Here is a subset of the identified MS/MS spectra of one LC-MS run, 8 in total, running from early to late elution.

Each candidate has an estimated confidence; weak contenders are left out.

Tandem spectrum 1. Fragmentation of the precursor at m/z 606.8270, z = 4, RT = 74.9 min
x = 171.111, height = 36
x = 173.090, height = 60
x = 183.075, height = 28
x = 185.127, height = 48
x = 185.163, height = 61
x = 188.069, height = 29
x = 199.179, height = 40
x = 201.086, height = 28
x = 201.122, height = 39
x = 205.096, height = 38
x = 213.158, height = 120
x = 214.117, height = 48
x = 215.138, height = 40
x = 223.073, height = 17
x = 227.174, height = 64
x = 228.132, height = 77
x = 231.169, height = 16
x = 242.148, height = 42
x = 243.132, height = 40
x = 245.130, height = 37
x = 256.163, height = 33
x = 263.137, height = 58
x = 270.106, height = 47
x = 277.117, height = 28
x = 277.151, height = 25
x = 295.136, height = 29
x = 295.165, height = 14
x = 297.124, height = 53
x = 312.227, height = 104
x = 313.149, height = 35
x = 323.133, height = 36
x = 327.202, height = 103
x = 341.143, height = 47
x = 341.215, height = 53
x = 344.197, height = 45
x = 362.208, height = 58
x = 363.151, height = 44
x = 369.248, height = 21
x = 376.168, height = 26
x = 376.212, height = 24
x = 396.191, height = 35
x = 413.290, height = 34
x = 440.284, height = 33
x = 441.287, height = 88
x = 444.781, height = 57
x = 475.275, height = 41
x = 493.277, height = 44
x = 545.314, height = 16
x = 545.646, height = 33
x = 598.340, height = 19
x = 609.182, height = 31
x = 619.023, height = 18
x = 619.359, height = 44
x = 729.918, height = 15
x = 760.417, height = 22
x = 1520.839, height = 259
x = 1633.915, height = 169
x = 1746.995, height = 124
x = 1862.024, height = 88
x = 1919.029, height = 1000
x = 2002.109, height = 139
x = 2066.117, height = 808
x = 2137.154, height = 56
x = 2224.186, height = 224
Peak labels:
m/z 1520.839: y14
m/z 1633.915: y15
m/z 545.314: y15(3+)
m/z 1746.995: y16
m/z 1862.024: y17
m/z 1919.029: y18
m/z 2066.117: y19
m/z 2137.154: y20
m/z 2224.186: y21
m/z 201.086: b2
m/z 2002.109: y19-CH4SO
m/z 183.075: b2-H2O
m/z 270.106: b3-H2O
m/z 341.143: b4-H2O
m/z 173.090: a2
m/z 171.111: int IG
m/z 199.179: int II-CO
m/z 205.096: int FG
m/z 215.138: int EL-CO
m/z 227.174: int II
m/z 228.132: int GLG
m/z 243.132: int EL
Candidates, best first: {"EASAFGDIIGELKGKGLGGRM[Oxidation]RF-[Amidated]": "good, 90%"}
Precursor error: +1.9 ppm | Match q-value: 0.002 | Protein match: FMRFamide-like neuropeptides 27 (flp-27, Q18184) | Organism: Caenorhabditis elegans

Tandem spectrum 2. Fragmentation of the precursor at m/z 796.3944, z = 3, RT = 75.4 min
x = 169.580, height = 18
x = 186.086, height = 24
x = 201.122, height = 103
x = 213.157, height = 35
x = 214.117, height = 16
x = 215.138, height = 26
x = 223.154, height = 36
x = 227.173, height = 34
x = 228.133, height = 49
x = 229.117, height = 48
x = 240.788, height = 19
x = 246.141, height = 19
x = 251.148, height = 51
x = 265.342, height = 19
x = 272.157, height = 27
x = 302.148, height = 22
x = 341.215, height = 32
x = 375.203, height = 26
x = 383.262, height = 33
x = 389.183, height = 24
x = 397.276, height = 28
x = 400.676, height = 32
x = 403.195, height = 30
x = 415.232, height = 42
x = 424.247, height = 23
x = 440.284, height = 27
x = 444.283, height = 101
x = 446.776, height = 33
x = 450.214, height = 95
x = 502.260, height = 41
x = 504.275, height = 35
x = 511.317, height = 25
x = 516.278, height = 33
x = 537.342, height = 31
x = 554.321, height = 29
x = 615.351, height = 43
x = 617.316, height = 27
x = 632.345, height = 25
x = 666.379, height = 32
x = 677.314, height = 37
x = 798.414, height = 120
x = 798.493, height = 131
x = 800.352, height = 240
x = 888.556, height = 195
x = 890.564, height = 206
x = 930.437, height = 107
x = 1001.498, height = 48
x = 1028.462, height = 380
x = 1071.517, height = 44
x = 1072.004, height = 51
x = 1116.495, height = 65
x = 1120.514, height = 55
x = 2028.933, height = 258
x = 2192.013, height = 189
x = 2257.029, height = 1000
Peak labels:
m/z 246.141: y2
m/z 251.148: b2
m/z 800.352: b7
m/z 400.676: b7(2+)
m/z 450.214: b8(2+)
m/z 1028.462: b9
m/z 2028.933: b18
m/z 1071.517: b19(2+)
m/z 2257.029: b20
m/z 228.133: y2-H2O
m/z 341.215: y3-H2O
m/z 1120.514: b20-NH3(2+)
m/z 223.154: a2
m/z 201.122: int IS
m/z 227.173: int LL
m/z 229.117: int VE
Candidates, best first: {"HISPSYDVEIDAGNM[Oxidation]RNLLDI-[Amidated]": "good, 90%"}
Precursor error: +1.1 ppm | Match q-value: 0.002 | Protein match: Neuropeptide-like peptide 11 (nlp-11, Q09367) | Organism: Caenorhabditis elegans

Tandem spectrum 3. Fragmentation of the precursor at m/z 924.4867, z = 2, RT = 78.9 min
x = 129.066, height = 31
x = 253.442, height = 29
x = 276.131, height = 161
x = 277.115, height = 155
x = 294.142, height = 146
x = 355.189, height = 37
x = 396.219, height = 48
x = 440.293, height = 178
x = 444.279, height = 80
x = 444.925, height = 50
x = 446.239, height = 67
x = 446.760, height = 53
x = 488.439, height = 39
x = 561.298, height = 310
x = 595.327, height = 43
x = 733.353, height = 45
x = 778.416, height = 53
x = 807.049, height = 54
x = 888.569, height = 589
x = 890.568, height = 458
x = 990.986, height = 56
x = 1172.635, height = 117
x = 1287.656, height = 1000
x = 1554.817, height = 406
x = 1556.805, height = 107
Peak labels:
m/z 294.142: y2
m/z 561.298: y5
m/z 440.293: b4
m/z 1172.635: b11
m/z 1287.656: b12
m/z 1554.817: b15
m/z 276.131: y2-H2O
m/z 277.115: y2-NH3
m/z 446.239: y4-H2O
m/z 396.219: int PGIQ
Candidates, best first: {"GRIIPQSYTGVDPGIQF": "good, 90%"}
Precursor error: +0.6 ppm | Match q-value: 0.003 | Protein match: Neuropeptide-Like Protein (nlp-99, O44858) | Organism: Caenorhabditis elegans

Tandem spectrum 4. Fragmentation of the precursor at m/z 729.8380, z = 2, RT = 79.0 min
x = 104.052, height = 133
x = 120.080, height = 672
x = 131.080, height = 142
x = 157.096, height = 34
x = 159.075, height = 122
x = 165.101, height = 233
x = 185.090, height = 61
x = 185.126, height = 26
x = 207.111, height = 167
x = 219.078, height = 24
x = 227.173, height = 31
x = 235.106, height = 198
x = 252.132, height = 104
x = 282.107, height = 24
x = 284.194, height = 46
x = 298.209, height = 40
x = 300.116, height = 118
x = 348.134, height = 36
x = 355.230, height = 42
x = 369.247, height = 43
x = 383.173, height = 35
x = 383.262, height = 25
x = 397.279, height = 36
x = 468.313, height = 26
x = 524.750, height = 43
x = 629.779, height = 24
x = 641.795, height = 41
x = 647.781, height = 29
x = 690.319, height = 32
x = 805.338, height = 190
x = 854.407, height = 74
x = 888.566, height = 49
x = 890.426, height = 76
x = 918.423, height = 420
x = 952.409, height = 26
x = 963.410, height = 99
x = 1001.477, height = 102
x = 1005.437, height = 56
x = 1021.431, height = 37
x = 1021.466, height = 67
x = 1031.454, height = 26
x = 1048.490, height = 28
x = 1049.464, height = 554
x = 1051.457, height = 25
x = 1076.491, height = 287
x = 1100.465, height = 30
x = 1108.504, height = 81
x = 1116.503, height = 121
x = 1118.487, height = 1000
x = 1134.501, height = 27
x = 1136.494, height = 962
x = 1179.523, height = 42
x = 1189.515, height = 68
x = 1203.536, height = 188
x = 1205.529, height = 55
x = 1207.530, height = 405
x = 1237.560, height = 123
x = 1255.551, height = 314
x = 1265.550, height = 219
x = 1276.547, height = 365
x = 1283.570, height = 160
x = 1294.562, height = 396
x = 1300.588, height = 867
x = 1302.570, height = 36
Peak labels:
m/z 165.101: y1
m/z 252.132: y2
m/z 383.173: y3
m/z 854.407: y7
m/z 1001.477: y8
m/z 1116.503: y9
m/z 1203.536: y10
m/z 1300.588: y11
m/z 159.075: b2
m/z 963.410: b9
m/z 1076.491: b10
m/z 1207.530: b11
m/z 1294.562: b12
m/z 647.781: b12(2+)
m/z 1283.570: y11-NH3
m/z 641.795: y11-H2O(2+)
m/z 1189.515: b11-H2O
m/z 1276.547: b12-H2O
m/z 131.080: a2
m/z 1048.490: a10
m/z 157.096: int PS-CO
m/z 185.090: int PS
m/z 207.111: int FS-CO
m/z 219.078: int MS
m/z 235.106: int FS
m/z 282.107: int PSD-H2O
m/z 300.116: int PSD
m/z 690.319: int PSDFSR
m/z 104.052: imm M
m/z 120.080: imm F
Candidates, best first: {"SAPSDFSRDIMSF-[Amidated]": "firm, 99%"}
Precursor error: +0.4 ppm | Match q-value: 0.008 | Protein match: Neuropeptide-Like Protein (nlp-13, O44540) | Organism: Caenorhabditis elegans

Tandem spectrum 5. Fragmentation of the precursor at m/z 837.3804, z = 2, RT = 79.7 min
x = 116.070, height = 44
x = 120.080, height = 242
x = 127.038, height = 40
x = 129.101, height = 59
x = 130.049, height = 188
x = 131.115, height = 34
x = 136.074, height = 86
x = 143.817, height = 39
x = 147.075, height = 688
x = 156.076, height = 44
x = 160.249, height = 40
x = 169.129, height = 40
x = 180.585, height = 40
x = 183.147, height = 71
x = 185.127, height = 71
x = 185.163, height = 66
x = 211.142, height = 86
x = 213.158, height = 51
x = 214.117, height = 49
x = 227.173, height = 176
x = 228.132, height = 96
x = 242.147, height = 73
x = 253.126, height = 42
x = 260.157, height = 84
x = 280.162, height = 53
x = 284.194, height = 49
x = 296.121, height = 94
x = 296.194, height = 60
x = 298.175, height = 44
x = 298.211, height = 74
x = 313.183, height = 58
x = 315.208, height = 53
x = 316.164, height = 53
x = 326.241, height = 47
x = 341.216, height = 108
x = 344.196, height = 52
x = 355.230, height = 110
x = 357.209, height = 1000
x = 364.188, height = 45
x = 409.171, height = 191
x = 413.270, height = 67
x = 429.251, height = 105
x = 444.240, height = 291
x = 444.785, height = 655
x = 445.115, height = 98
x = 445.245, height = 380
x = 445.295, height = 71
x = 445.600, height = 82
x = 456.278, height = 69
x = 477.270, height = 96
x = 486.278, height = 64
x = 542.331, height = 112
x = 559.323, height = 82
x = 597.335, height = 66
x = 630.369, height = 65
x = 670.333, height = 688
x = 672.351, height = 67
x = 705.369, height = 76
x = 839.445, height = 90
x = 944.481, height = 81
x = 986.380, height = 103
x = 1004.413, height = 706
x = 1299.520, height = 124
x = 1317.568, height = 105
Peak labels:
m/z 147.075: y1
m/z 260.157: y2
m/z 357.209: y3
m/z 444.240: y4
m/z 670.333: y6
m/z 298.175: b3
m/z 1004.413: b9
m/z 130.049: y1-NH3
m/z 242.147: y2-H2O
m/z 280.162: b3-H2O
m/z 1299.520: b12-H2O
m/z 183.147: int PL-CO
m/z 211.142: int PL
m/z 316.164: int FAP
m/z 120.080: imm F
Candidates, best first: {"SPLDEEDFAPESPLQ": "good, 90%"}
Precursor error: -0.3 ppm | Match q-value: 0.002 | Protein match: FMRFamide-like neuropeptides 11 (flp-11, Q21156) | Organism: Caenorhabditis elegans

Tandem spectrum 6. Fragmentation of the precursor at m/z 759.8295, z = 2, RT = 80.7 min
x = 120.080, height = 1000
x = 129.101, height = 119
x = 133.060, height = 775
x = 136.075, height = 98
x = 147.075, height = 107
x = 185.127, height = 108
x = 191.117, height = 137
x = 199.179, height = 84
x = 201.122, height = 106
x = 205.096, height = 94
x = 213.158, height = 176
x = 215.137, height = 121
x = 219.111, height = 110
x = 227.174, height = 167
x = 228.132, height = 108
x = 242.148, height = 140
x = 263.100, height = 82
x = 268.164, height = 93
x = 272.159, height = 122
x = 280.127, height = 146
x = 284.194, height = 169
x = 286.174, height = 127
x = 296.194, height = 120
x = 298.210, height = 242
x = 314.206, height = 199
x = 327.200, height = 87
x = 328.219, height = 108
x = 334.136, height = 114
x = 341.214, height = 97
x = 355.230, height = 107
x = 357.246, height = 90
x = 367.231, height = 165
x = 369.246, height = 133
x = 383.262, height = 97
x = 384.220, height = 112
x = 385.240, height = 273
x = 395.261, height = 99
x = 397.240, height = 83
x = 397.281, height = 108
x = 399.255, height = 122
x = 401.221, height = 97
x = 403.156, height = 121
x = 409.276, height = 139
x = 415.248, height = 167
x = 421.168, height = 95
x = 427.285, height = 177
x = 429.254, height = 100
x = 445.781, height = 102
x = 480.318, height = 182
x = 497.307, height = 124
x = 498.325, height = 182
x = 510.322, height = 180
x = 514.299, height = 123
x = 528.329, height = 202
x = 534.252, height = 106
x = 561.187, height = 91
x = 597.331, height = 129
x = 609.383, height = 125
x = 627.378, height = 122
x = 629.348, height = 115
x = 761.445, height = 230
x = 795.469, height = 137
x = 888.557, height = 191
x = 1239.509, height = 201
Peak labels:
m/z 133.060: y1
m/z 280.127: y2
m/z 219.111: b2
m/z 334.136: b3
m/z 421.168: b4
m/z 534.252: b5
m/z 1239.509: b13
m/z 263.100: y2-NH3
m/z 403.156: b4-H2O
m/z 191.117: a2
m/z 242.148: int LAG
m/z 272.159: int SLA
m/z 120.080: imm F
Candidates, best first: {"AFDSLAGSGFDNGFN": "good, 90%"}
Precursor error: +1.4 ppm | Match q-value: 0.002 | Protein match: Neuropeptide-Like Protein (nlp-15, G5EGN6) | Organism: Caenorhabditis elegans

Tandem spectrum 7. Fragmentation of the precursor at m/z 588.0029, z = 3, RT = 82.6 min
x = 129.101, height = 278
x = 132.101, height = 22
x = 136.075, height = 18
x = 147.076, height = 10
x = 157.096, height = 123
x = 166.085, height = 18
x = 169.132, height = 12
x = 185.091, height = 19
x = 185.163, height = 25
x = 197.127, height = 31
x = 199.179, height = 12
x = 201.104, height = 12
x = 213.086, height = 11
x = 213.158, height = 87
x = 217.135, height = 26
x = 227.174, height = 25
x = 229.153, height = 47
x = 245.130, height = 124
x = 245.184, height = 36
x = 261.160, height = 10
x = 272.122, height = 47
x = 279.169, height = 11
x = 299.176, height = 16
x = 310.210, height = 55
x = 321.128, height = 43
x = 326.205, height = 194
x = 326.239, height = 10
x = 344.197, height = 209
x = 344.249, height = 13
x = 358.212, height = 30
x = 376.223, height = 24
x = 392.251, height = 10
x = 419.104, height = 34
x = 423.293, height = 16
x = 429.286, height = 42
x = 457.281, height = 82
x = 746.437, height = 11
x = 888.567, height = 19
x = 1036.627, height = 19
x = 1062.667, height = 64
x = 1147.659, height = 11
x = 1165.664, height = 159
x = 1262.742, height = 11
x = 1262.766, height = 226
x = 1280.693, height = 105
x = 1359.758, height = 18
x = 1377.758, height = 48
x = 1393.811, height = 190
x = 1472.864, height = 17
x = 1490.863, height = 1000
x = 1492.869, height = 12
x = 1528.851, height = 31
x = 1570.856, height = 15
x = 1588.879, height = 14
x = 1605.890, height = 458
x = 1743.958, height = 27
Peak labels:
m/z 132.101: y1
m/z 229.153: y2
m/z 326.205: y3
m/z 1062.667: y9
m/z 1262.766: y11
m/z 1393.811: y12
m/z 1490.863: y13
m/z 1605.890: y14
m/z 157.096: b2
m/z 272.122: b3
m/z 1472.864: y13-H2O
m/z 129.101: a2
m/z 185.091: int DP-CO
m/z 199.179: int LI-CO
m/z 213.086: int DP
m/z 227.174: int LI
Candidates, best first: {"GVDPMSIPRLIKEPPL": "firm, 99%"}
Precursor error: +0.6 ppm | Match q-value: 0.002 | Protein match: Neuropeptide-like protein 68 (nlp-68, Q22634) | Organism: Caenorhabditis elegans

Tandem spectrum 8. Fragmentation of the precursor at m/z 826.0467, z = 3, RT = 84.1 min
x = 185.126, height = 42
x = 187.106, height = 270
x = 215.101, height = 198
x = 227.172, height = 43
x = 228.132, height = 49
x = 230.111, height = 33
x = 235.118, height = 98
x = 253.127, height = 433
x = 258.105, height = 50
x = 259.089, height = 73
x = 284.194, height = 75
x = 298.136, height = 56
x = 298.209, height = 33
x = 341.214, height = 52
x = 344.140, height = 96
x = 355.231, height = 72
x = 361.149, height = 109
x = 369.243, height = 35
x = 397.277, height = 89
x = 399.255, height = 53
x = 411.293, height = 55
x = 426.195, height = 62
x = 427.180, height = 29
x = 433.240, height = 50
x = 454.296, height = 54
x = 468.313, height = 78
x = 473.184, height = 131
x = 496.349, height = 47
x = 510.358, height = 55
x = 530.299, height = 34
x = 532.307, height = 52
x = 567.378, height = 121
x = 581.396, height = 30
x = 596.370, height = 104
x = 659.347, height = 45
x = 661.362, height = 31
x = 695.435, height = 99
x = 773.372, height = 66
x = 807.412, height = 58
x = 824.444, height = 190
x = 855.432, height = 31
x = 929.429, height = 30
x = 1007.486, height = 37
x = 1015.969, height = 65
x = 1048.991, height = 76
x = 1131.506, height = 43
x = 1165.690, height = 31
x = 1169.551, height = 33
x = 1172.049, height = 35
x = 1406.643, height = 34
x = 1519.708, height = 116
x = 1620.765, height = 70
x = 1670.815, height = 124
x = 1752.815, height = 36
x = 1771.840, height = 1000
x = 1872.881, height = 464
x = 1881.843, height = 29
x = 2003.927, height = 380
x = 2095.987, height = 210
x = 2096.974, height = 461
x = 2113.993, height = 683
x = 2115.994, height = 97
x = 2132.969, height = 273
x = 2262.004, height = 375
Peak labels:
m/z 253.127: y2
m/z 773.372: y13(2+)
m/z 1771.840: y15
m/z 1872.881: y16
m/z 2003.927: y17
m/z 2132.969: y18
m/z 2262.004: y19
m/z 1131.506: y19(2+)
m/z 215.101: b2
m/z 344.140: b3
m/z 473.184: b4
m/z 235.118: y2-H2O
m/z 187.106: a2
m/z 259.089: int EE
m/z 298.136: int PEA
Candidates, best first: {"DVEEMTPEAAFRYAQWGEIPH": "good, 90%"}
Precursor error: +0.7 ppm | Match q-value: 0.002 | Protein match: FMRFamide-like neuropeptides 24 (flp-24, O17058) | Organism: Caenorhabditis elegans

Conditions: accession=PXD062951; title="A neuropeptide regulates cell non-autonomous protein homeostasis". This sample is of Caenorhabditis elegans origin. Recorded for this sample: material: whole worms (adult hermaphrodites); time: day 2 of adulthood; medium: liquid culture with E. coli OP50; extract: methanol/water/acetic acid peptide extract, delipidated, size-excluded, C18 desalted. Was there a digestion step? No, the peptides were measured without protease treatment. Run on Q Exactive.